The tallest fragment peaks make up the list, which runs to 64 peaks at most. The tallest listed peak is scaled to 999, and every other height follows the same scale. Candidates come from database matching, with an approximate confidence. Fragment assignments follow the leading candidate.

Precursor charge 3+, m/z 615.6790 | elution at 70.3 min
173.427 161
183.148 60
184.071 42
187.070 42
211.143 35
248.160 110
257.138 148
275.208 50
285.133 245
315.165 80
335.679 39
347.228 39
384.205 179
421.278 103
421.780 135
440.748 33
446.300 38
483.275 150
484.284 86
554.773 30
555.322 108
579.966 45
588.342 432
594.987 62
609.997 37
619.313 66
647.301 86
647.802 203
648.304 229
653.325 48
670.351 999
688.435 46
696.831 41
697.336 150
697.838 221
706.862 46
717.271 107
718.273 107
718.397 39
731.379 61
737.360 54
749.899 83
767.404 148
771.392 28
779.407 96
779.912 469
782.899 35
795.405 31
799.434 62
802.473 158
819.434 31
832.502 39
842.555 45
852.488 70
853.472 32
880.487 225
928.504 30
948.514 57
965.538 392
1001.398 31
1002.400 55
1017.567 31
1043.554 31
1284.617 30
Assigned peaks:
| m/z | ion |
|---|---|
| 183.15 | internal-PI-CO |
| 187.07 | internal-AD |
| 211.14 | internal-PI |
| 248.16 | y_2 |
| 335.68 | b_6^2+ |
| 347.23 | y_3 |
| 384.21 | b_7^2+ |
| 440.75 | b_8^2+ |
| 446.30 | y_4 |
| 483.28 | y_8^2+ |
| 484.28 | b_4 |
| 555.32 | b_5 |
| 588.34 | y_10^2+ |
| 610.00 | precursor-NH3^3+ |
| 653.33 | b_6-NH3 |
| 670.35 | b_6 |
| 688.44 | y_6 |
| 749.90 | b_13^2+ |
| 767.40 | b_7 |
| 799.43 | b_14^2+ |
| 802.47 | y_7 |
| 852.49 | a_8 |
| 880.49 | b_8 |
| 948.51 | y_8-NH3 |
| 965.54 | y_8 |
| 1043.55 | b_9 |
Putative IDs:
1) RDVLADPIYNNKVVTK (99%)
Mods: none; Calculated monoisotopic mass: 1844.0156 Da; Explained intensity: 51%; Bonds covered: 10 of 15; Precursor neutral mass: 1844.015 Da

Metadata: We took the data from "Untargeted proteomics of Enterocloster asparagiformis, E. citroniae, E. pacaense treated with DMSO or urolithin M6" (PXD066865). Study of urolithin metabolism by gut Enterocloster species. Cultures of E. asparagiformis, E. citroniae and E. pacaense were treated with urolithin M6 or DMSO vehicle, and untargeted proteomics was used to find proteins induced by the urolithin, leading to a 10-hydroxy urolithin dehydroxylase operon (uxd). The sample: material: cell lysate; treatment: vehicle (DMSO); time: 4 h. The peptides come from proteins digested with trypsin. Mass spectrometer: Orbitrap Fusion.